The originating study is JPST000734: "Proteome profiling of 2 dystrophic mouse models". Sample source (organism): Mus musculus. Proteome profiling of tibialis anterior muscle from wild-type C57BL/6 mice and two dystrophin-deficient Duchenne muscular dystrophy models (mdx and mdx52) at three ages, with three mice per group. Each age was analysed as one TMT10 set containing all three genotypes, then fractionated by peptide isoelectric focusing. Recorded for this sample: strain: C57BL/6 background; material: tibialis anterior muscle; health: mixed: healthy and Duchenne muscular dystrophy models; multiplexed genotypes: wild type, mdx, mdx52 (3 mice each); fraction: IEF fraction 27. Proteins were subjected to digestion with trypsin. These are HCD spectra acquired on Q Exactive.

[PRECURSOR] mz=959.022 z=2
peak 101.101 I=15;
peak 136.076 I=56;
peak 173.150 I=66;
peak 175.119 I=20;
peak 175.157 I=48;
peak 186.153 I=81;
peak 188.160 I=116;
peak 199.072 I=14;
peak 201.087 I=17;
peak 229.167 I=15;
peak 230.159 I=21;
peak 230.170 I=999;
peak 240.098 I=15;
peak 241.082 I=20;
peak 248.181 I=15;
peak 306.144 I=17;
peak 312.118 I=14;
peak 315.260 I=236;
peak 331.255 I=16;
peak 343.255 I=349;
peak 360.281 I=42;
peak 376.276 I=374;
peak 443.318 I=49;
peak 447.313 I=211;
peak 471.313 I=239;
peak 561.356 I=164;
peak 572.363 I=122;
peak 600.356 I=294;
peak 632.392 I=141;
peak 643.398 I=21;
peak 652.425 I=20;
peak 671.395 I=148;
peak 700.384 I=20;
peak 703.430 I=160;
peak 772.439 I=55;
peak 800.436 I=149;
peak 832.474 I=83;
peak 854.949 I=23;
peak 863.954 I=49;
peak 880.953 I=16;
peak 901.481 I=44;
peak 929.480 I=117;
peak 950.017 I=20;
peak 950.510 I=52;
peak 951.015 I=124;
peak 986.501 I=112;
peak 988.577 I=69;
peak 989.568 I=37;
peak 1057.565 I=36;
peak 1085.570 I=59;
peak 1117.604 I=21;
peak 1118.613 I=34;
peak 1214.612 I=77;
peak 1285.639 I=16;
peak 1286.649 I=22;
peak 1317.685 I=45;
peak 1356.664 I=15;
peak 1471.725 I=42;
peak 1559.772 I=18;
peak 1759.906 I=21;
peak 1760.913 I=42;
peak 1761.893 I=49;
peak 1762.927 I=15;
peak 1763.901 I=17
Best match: (tmt)-LQEAEEGVEAANAK(tmt) (very high, 99%)
Modified residues: a TMT 6/10/11-plex tag on the N-terminus and a TMT 6/10/11-plex tag on K14; Formula: C76[13C]8H139N19[15N]2O29; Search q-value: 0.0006; From protein: Myosin-7B (Myh7b, A2AQP0); Taxon: Mus musculus; Observed mass: 1916.029 Da; Order not fixed by the main ion series: none
Ion assignments:
peak 101.101 I=15 unknown;
peak 136.076 I=56 unknown;
peak 173.150 I=66 unknown;
peak 175.119 I=20 unknown;
peak 175.157 I=48 unknown;
peak 186.153 I=81 unknown;
peak 188.160 I=116 unknown;
peak 199.072 I=14 unknown;
peak 201.087 I=17 internal EA;
peak 229.167 I=15 unknown;
peak 230.159 I=21 unknown;
peak 230.170 I=999 whole tag;
peak 240.098 I=15 unknown;
peak 241.082 I=20 unknown;
peak 248.181 I=15 unknown;
peak 306.144 I=17 unknown;
peak 312.118 I=14 unknown;
peak 315.260 I=236 a1;
peak 331.255 I=16 unknown;
peak 343.255 I=349 b1;
peak 360.281 I=42 unknown;
peak 376.276 I=374 y1;
peak 443.318 I=49 a2;
peak 447.313 I=211 y2;
peak 471.313 I=239 b2;
peak 561.356 I=164 y3;
peak 572.363 I=122 a3;
peak 600.356 I=294 b3;
peak 632.392 I=141 y4;
peak 643.398 I=21 a4;
peak 652.425 I=20 unknown;
peak 671.395 I=148 b4;
peak 700.384 I=20 unknown;
peak 703.430 I=160 y5;
peak 772.439 I=55 a5;
peak 800.436 I=149 b5;
peak 832.474 I=83 y6;
peak 854.949 I=23 unknown;
peak 863.954 I=49 unknown;
peak 880.953 I=16 unknown;
peak 901.481 I=44 a6;
peak 929.480 I=117 b6;
peak 950.017 I=20 prec-H2O++;
peak 950.510 I=52 prec-NH3++;
peak 951.015 I=124 unknown;
peak 986.501 I=112 b7;
peak 988.577 I=69 unknown;
peak 989.568 I=37 unknown;
peak 1057.565 I=36 unknown;
peak 1085.570 I=59 b8;
peak 1117.604 I=21 y9;
peak 1118.613 I=34 unknown;
peak 1214.612 I=77 b9;
peak 1285.639 I=16 b10;
peak 1286.649 I=22 b10 isotope;
peak 1317.685 I=45 y11;
peak 1356.664 I=15 unknown;
peak 1471.725 I=42 unknown;
peak 1559.772 I=18 unknown;
peak 1759.906 I=21 unknown;
peak 1760.913 I=42 unknown;
peak 1761.893 I=49 unknown;
peak 1762.927 I=15 unknown;
peak 1763.901 I=17 unknown